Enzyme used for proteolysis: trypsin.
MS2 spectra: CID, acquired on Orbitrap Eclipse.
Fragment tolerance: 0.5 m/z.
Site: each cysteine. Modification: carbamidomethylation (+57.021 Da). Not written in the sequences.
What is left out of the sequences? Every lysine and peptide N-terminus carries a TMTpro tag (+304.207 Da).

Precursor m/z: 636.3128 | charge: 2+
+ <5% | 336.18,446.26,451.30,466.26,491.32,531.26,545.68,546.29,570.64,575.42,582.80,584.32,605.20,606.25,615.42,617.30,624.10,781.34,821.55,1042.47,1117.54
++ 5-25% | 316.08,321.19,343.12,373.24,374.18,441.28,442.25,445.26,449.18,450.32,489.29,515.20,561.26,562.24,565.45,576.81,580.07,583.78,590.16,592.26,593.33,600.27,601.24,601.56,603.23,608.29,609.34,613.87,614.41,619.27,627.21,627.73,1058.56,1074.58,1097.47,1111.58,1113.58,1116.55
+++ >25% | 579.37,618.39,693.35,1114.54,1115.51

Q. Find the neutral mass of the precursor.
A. By the relation M = (m/z − 1.00728) × 2, M is 1270.611 Da.

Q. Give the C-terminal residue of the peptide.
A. R (arginine).

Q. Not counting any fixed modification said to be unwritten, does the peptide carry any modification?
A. The answer is no.

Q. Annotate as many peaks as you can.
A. 579.37 = y4+, 781.34 = y6+, 491.32 = b2+, 693.35 = b4+, 821.55 = b5+, 1097.47 = b7+, 562.24 = y4-NH3+, 627.21 = prec-H2O++

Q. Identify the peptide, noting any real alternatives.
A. GESDQFER (0.98)